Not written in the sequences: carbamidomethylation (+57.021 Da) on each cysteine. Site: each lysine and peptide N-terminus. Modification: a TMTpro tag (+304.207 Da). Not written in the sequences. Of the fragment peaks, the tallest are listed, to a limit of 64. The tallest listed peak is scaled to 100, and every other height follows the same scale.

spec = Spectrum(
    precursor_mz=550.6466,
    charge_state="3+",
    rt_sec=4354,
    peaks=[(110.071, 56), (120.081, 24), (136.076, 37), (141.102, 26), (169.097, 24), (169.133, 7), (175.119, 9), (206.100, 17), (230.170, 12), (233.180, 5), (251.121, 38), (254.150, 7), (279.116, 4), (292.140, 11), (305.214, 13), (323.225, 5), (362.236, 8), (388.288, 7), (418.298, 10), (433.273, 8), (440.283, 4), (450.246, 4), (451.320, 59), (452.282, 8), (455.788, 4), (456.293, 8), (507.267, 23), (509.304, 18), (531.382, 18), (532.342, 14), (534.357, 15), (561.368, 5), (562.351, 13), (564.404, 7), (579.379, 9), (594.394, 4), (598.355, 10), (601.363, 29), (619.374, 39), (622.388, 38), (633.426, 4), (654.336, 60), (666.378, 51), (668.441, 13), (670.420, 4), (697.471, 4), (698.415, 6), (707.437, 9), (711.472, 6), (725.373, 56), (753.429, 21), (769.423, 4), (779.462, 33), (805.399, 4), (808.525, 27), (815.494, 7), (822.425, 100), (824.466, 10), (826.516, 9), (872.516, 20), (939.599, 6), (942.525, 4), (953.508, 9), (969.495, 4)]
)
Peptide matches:
  GFIMAEVM(ox)K (99%)
Modified residues: oxidation on M8; Monoisotopic mass: 1648.9178 Da; Error: +0.1 ppm; Backbone bonds with an ion: 8 of 8; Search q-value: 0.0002; Order not fixed by the main ion series: none
Assigned peaks:
y1	451.32
y2	598.36
b1	362.24
b2	509.30
b3	622.39
b4	753.43
b5	824.47
b6	953.51
y2-CH4SO	534.36
y3-CH4SO	633.43
a3	594.39
F immonium	120.08
tag ion	305.21
Another precursor seems to contribute: FVDLYGAQK [z=3] - y2 579.38, b3 666.38, y4 707.44, b4 779.46, b5 942.53

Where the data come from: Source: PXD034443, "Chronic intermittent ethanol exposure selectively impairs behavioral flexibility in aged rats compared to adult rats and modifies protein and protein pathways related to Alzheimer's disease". Organism(s): Rattus norvegicus. Sample details: material: hippocampus; time: young adult (8 weeks old at start); tmt mix: ethanol gavage and water gavage rats; fraction: 14. Proteins were subjected to digestion with trypsin. These spectra were measured on Q Exactive HF.